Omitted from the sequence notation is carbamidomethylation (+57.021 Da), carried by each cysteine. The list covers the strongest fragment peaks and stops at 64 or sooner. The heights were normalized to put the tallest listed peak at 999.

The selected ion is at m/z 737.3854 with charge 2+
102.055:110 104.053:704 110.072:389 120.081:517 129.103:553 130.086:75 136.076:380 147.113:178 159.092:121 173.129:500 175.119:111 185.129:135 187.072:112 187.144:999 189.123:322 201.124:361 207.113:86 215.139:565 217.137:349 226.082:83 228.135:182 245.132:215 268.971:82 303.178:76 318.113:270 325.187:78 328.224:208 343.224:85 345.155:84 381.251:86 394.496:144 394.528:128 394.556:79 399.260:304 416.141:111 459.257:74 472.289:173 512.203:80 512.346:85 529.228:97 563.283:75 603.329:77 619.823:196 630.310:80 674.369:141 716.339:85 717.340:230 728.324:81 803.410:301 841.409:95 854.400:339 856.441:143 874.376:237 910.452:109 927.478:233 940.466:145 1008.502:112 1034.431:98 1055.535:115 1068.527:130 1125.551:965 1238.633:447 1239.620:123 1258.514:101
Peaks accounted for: 189.123 y(2); 215.139 b(2); 328.224 b(3); 399.260 b(4); 512.346 b(5); 856.441 b(8); 927.478 b(9); 1055.535 b(10); 381.251 b(4)-H2O; 910.452 b(9)-NH3; 187.144 a(2); 416.141 DDNA internal; 104.053 immonium M
Best hit: TILAIDDNAQVMLG - 99%
Mods: none
Theoretical neutral mass: 1472.7545 Da
Precursor error: +1.2 ppm
Bonds covered: 8 of 13
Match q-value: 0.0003
Order not shown by the fragments: T1-I2, D6-N8, V11-M12, L13-G14

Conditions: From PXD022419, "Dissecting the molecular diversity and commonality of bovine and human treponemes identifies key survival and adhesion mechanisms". Sample details: organism: Treponema phagedenis; material: cell pellet. Protein cleavage by trypsin. The mass spectrometer used for acquisition was Q Exactive.